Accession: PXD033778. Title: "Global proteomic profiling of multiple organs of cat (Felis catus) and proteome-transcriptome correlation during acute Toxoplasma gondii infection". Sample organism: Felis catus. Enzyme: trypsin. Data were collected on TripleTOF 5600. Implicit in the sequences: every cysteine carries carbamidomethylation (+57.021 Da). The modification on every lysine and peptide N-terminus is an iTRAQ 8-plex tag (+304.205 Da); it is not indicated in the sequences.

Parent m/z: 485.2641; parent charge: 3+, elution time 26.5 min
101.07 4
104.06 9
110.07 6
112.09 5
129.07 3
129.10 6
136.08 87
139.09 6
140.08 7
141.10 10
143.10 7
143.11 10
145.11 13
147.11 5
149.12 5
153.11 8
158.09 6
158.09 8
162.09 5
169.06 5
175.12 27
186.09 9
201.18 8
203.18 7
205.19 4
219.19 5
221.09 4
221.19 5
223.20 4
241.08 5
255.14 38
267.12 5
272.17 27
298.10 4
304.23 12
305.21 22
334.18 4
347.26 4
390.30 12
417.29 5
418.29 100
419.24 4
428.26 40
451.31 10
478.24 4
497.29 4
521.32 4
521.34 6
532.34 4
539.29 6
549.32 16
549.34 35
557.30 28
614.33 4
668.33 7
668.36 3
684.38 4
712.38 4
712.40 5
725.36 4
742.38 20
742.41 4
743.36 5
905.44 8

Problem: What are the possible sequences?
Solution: LMYGQEGVPR
Estimated confidence: 0.99

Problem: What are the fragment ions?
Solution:
| m/z | ion |
|---|---|
| 418.29 | b(1) |
| 136.08 | immonium Y |
| 428.26 | y(4) |
| 255.14 | y(2)-NH3 |
| 549.34 | b(2) |
| 557.30 | y(5) |
| 272.17 | y(2) |
| 175.12 | y(1) |
| 305.21 | cleaved tag |
| 742.38 | y(7) |
| 390.30 | a(1) |
| 104.06 | immonium M |
| 186.09 | internal GQ |
| 158.09 | y(1)-NH3 |
| 905.44 | y(8) |
| 668.33 | y(6)-NH3 |
| 539.29 | y(5)-H2O |
| 521.34 | a(2) |
| 712.40 | b(3) |
| 112.09 | immonium R-NH3 |
| 221.09 | internal YG |
| 725.36 | y(7)-NH3 |
| 101.07 | immonium Q |
| 334.18 | y(6)-H2O^2 |